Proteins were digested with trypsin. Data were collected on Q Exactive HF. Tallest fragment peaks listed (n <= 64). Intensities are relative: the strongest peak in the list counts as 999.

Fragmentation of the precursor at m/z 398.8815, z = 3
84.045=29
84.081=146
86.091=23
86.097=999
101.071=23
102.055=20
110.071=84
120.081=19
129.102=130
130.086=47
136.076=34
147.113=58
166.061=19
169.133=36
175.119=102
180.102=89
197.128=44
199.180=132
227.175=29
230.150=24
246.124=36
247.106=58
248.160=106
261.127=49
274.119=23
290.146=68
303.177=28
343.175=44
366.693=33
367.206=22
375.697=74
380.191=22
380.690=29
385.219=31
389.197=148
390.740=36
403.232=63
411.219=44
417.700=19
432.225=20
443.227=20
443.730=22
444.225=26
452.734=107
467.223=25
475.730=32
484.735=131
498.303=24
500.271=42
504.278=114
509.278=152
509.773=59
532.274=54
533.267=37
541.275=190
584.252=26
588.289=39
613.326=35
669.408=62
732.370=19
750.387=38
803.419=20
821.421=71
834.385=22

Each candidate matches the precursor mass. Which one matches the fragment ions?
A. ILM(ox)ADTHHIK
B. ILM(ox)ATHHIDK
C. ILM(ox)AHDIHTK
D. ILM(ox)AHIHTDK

C, sequence ILM(ox)AHDIHTK.

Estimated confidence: 0.99
Matched peaks: {"Imm-K-NH3": 84.08, "Imm-L/I": 86.10, "Imm-H": 110.07, "y1-H2O": 129.10, "y1-NH3": 130.09, "y1": 147.11, "a2": 199.18, "b2": 227.18, "y2-H2O": 230.15, "y2": 248.16, "LM(ox) internal": 261.13, "y6-H2O++": 366.69, "y3-H2O": 367.21, "y6++": 375.70, "y3": 385.22, "y7++": 411.22, "y8-CH4SO++": 452.73, "DIHT internal": 467.22, "y8-H2O++": 475.73, "y8++": 484.74, "y4": 498.30, "y9-CH4SO++": 509.28, "y9-H2O++": 532.27, "y9++": 541.28, "y5": 613.33, "y6-H2O": 732.37, "y6": 750.39, "y7-H2O": 803.42, "y7": 821.42}